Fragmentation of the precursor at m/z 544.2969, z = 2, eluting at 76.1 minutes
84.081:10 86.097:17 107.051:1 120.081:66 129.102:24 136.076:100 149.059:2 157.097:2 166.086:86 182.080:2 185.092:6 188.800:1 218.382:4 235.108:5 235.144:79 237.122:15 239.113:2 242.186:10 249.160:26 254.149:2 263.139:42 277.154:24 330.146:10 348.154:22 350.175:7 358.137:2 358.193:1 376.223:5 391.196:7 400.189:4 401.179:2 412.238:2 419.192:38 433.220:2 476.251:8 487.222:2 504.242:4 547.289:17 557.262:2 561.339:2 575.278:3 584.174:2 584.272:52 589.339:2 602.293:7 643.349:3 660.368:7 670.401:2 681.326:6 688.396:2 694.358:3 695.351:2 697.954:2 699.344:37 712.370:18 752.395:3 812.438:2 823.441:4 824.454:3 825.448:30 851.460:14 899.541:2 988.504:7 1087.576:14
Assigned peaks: immonium K-NH3 84.081, immonium L/I 86.097, immonium F 120.081, immonium Y 136.076, PS-CO internal 157.097, y1 166.086, PS internal 185.092, YA internal 235.108, a2 235.144, y2 237.122, LK internal 242.186, YL-CO internal 249.160, b2 263.139, YL internal 277.154, PSY-H2O internal 330.146, PSY internal 348.154, b3 376.223, y3 400.189, PSYA internal 419.192, KPSY internal 476.251, y4 487.222, y5 584.272, b6-H2O 670.401, b6 688.396, y6-H2O 694.358, y6-NH3 695.351, y6 712.370, y7 825.448, b7 851.460, y8 988.504, p 1087.576
Match: VYLKPSYAF, near certain, 99%
Molecular formula: C55H78N10O13; Error: +3.9 ppm; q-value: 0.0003; Source protein: Peptidyl-prolyl cis-trans isomerase FKBP4 (FKBP4, Q02790); Species: Homo sapiens; Residues the ladder does not order: none

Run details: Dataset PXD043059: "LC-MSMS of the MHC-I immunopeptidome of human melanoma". The sample analysed here came from Homo sapiens. Recorded for this sample: extract: MHC class I immunoprecipitated peptides. The peptides were not produced by a protease digestion step. The instrument used was orbitrap.